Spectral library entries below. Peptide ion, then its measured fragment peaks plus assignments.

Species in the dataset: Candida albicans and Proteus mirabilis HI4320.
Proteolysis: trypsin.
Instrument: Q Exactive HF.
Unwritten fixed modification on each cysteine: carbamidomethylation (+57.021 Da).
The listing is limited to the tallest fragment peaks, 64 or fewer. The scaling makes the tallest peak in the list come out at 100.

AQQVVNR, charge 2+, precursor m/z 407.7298
120.081 | 26
129.102 | 63
130.086 | 26
147.113 | 59
152.226 | 16
158.092 | 24 "y1-NH3"
166.049 | 41
175.119 | 100 "y1"
179.251 | 17
183.077 | 39 "b2-NH3"
185.972 | 21
200.103 | 29 "b2"
200.136 | 16
218.041 | 31
227.983 | 18
228.990 | 18
233.131 | 37
243.812 | 17
244.128 | 25
244.985 | 26
272.136 | 26 "y2-NH3"
286.998 | 31
289.160 | 21 "y2"
302.828 | 25
312.178 | 20
319.128 | 19
343.235 | 27
388.229 | 38 "y3"
487.297 | 44 "y4"
598.332 | 37 "y5-NH3"
615.353 | 81 "y5"
616.371 | 24
How sure: 99%